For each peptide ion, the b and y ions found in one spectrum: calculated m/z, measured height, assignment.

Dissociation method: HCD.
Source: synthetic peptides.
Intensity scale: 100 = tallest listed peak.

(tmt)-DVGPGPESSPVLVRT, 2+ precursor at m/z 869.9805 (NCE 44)
276.167 / 4 [y2], 345.197 / 100 [b1], 375.235 / 3 [y3], 444.266 / 16 [b2],
488.319 / 2 [y4], 501.287 / 21 [b3], 598.340 / 3 [b4], 655.361 / 21 [b5],
684.440 / 4 [y6], 771.472 / 2 [y7], 858.504 / 4 [y8], 881.457 / 3 [b7],
968.489 / 2 [b8], 1055.521 / 3 [b9], 1084.600 / 1 [y10], 1141.621 / 2 [y11],
1238.674 / 2 [y12], 1295.695 / 2 [y13], 1394.764 / 3 [y14]

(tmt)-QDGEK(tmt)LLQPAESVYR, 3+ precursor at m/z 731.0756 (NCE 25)
175.119 / 16 [y1], 358.229 / 6 [b1], 411.211 / 3 [y7++], 473.256 / 37 [b2],
508.792 / 9 [b5++], 524.283 / 18 [y4], 565.335 / 21 [b6++], 621.877 / 40 [b7++],
659.320 / 6 [b4], 685.906 / 100 [b8++], 766.954 / 15 [y11++], 769.951 / 4 [b10++],
821.415 / 46 [y7], 834.472 / 28 [b11++], 859.986 / 61 [y13++], 877.988 / 9 [b12++],
917.499 / 15 [y14++], 927.522 / 16 [b13++], 949.474 / 18 [y8], 1009.054 / 18 [b14++],
1062.558 / 7 [y9], 1175.642 / 3 [y10]

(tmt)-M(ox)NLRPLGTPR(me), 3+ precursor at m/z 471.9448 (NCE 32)
189.135 / 16 [y1], 286.187 / 7 [y2], 327.700 / 22 [y6++], 377.206 / 3 [b1],
380.720 / 31 [b4++], 387.235 / 2 [y3], 405.751 / 5 [y7++], 444.257 / 31 [y4],
462.293 / 9 [y8++], 491.249 / 19 [b2], 519.314 / 30 [y9++], 564.823 / 15 [b8++],
604.333 / 8 [b3], 654.393 / 100 [y6]

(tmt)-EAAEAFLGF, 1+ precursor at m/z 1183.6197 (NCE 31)
359.213 / 19 [b1], 430.250 / 23 [b2], 501.287 / 29 [b3], 630.330 / 81 [b4],
701.367 / 100 [b5], 848.435 / 91 [b6], 961.519 / 34 [b7], 1018.541 / 14 [b8]

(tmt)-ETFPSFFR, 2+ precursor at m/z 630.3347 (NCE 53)
175.119 / 79 [y1], 322.187 / 7 [y2], 359.213 / 82 [b1], 451.232 / 14 [y7++],
460.260 / 100 [b2], 469.256 / 5 [y3], 607.329 / 53 [b3], 653.341 / 7 [y5],
704.382 / 5 [b4], 791.414 / 5 [b5], 800.409 / 4 [y6]

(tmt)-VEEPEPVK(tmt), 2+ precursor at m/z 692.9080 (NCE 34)
329.239 / 61 [b1], 376.276 / 74 [y1], 399.750 / 2 [y5++], 458.281 / 63 [b2],
475.344 / 4 [y2], 572.397 / 100 [y3], 587.324 / 86 [b3], 701.440 / 6 [y4],
798.492 / 57 [y5], 813.419 / 26 [b5], 927.535 / 7 [y6], 1009.540 / 7 [b7],
1056.578 / 11 [y7]

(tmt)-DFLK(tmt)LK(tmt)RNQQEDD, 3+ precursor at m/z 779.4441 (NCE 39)
134.045 / 6 [y1], 249.072 / 6 [y2], 345.197 / 100 [b1], 481.807 / 10 [b4++],
492.266 / 32 [b2], 538.349 / 5 [b5++], 605.350 / 19 [b3], 716.978 / 5 [b6++],
904.375 / 7 [y7], 962.608 / 8 [b4], 996.568 / 17 [y12++]

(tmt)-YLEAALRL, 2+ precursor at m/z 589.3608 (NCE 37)
132.102 / 100 [y1], 272.184 / 2 [y5++], 288.203 / 1 [y2], 393.234 / 6 [b1],
506.318 / 3 [b2], 523.813 / 1 [b7++], 543.361 / 4 [y5], 635.360 / 6 [b3],
672.404 / 2 [y6], 706.397 / 6 [b4], 777.434 / 6 [b5], 785.488 / 2 [y7],
890.518 / 2 [b6]

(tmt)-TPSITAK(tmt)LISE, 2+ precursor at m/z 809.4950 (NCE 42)
235.092 / 3 [y2], 331.218 / 100 [b1], 515.303 / 24 [b3], 579.368 / 49 [b7++],
628.387 / 22 [b4], 635.910 / 27 [b8++], 692.452 / 7 [b9++], 729.434 / 21 [b5],
735.968 / 3 [b10++], 800.472 / 20 [b6], 818.518 / 21 [y5], 889.556 / 14 [y6],
990.603 / 16 [y7], 1103.687 / 4 [y8], 1190.719 / 5 [y9], 1287.772 / 25 [y10]

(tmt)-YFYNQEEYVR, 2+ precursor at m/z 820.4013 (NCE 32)
175.119 / 78 [y1], 274.187 / 9 [y2], 393.234 / 91 [b1], 437.251 / 52 [y3],
540.302 / 71 [b2], 566.293 / 59 [y4], 695.336 / 14 [y5], 703.365 / 52 [b3],
817.408 / 56 [b4], 823.394 / 19 [y6], 937.437 / 38 [y7], 945.467 / 42 [b5],
1074.509 / 56 [b6], 1100.501 / 58 [y8], 1203.552 / 86 [b7], 1247.569 / 100 [y9],
1366.615 / 35 [b8], 1465.684 / 27 [b9]

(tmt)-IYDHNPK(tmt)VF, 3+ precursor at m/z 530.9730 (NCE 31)
166.086 / 2 [y1], 265.155 / 3 [y2], 343.254 / 4 [b1], 360.236 / 11 [y4++],
379.705 / 74 [b4++], 417.258 / 2 [y5++], 436.727 / 100 [b5++], 485.253 / 5 [b6++],
485.787 / 3 [y6++], 506.318 / 5 [b2], 621.345 / 93 [b3], 663.882 / 1 [b7++],
719.465 / 96 [y4], 758.403 / 23 [b4], 833.508 / 9 [y5], 872.446 / 7 [b5]

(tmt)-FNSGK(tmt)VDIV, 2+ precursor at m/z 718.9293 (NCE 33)
377.239 / 5 [b1], 491.282 / 3 [b2], 496.800 / 4 [b5++], 546.334 / 6 [b6++],
578.314 / 1 [b3], 603.848 / 100 [b7++], 660.390 / 14 [b8++], 859.545 / 2 [y6],
946.577 / 2 [y7], 1060.620 / 4 [y8]

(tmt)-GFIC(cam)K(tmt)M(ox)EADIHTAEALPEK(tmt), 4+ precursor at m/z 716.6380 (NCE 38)
287.192 / 1 [b1], 301.689 / 14 [y3++], 358.231 / 1 [y4++], 376.276 / 24 [y1],
434.260 / 2 [b2], 505.318 / 11 [y2], 532.820 / 4 [b5++], 547.344 / 2 [b3],
592.977 / 12 [b11+++], 602.371 / 100 [y3], 606.338 / 3 [b6++], 626.660 / 12 [b12+++],
650.339 / 5 [b13+++], 670.859 / 3 [b7++], 693.353 / 15 [b14+++], 706.378 / 3 [b8++],
707.375 / 2 [b4], 715.455 / 13 [y4], 763.891 / 46 [b9++], 786.492 / 7 [y5],
820.433 / 23 [b10++], 888.963 / 3 [b11++], 915.535 / 4 [y6], 986.572 / 4 [y7],
1075.045 / 1 [b15++], 1087.620 / 2 [y8]